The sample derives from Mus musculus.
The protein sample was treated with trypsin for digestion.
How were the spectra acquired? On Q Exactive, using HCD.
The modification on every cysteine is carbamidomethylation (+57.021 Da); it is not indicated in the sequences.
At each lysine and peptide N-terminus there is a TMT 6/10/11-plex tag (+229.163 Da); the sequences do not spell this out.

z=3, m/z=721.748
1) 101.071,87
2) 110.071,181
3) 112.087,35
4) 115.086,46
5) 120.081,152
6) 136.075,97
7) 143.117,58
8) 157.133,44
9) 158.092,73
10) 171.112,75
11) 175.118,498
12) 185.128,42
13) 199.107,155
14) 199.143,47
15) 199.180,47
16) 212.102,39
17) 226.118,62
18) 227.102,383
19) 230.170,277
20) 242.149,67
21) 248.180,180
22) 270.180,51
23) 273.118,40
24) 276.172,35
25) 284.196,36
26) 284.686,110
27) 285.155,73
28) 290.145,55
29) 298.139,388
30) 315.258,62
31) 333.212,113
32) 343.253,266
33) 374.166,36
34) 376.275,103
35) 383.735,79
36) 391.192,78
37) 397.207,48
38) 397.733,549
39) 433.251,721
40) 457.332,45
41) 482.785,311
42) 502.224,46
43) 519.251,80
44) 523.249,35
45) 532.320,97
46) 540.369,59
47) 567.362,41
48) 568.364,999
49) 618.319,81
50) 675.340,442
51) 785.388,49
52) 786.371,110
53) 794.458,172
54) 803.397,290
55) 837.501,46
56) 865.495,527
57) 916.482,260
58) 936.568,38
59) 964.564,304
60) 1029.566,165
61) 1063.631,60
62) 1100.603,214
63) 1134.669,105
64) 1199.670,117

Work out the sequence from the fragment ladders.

The precursor has m/z 721.748 and charge 3+, which gives a neutral mass of 2162.222 Da.

Series: y; read from: C-terminus; start: water plus a proton (19.018):
y1 175.118: +156.100 = R
y2 290.145: +115.027 = D
y3 391.192: +101.047 = T
y4 519.251: +128.059 = Q
y5 618.319: +99.068 = V
y6 675.340: +57.021 = G
y7 803.397: +128.057 = Q
y8 916.482: +113.085 = L/I
y9 1029.566: +113.084 = L/I
y10 1100.603: +71.037 = A
y11 1199.670: +99.067 = V
Gap from the last y ion to MH+: 963.56 = an unread stretch

With a proton (1.007) as the starting point, the b ladder from the N-terminus reads:
b1 343.253: +342.246 = L/I with the terminal +229.16
b3 568.364: +225.111 = a gap that may be P + Q (this step gives no order)
b5 794.458: +226.094 = a gap that may be E + P (this step gives no order)
b6 865.495: +71.037 = A
b7 964.564: +99.069 = V
b8 1063.631: +99.067 = V
b9 1134.669: +71.038 = A

Partial sequence: L<225.111><226.094>AVVALLQGVQTDR. Read L as L or I.

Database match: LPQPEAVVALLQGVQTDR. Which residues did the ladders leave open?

The gap of 225.111 is PQ, calculated 225.111.
The gap of 226.094 is PE, calculated 226.095.
Whole peptide: calculated 2162.226 Da, measured 2162.222.

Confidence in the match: 99%
Marked peaks: 101.07 = imm(Q), 112.09 = imm(R-NH3), 143.12 = int. AV-CO, 157.13 = int. AL-CO, 158.09 = y1-NH3, 171.11 = int. AV, 175.12 = y1, 185.13 = int. AL, 199.11 = int. PE-CO, 199.14 = int. VV, 226.12 = int. PQ, 227.10 = int. PE, 230.17 = whole tag, 242.15 = int. LQ, 270.18 = int. AVV, 273.12 = y2-NH3, 284.20 = int. VAL, 285.16 = int. QGV, 290.15 = y2, 298.14 = int. PEA, 315.26 = a1, 343.25 = b1, 374.17 = y3-NH3, 391.19 = y3, 397.21 = int. PEAV, 502.22 = y4-NH3, 519.25 = y4, 523.25 = int. PQPEA, 540.37 = a3, 568.36 = b3, 618.32 = y5, 675.34 = y6, 785.39 = y7-H2O, 786.37 = y7-NH3, 794.46 = b5, 803.40 = y7, 837.50 = a6, 865.50 = b6, 916.48 = y8, 936.57 = a7, 964.56 = b7, 1029.57 = y9, 1063.63 = b8, 1100.60 = y10, 1134.67 = b9, 1199.67 = y11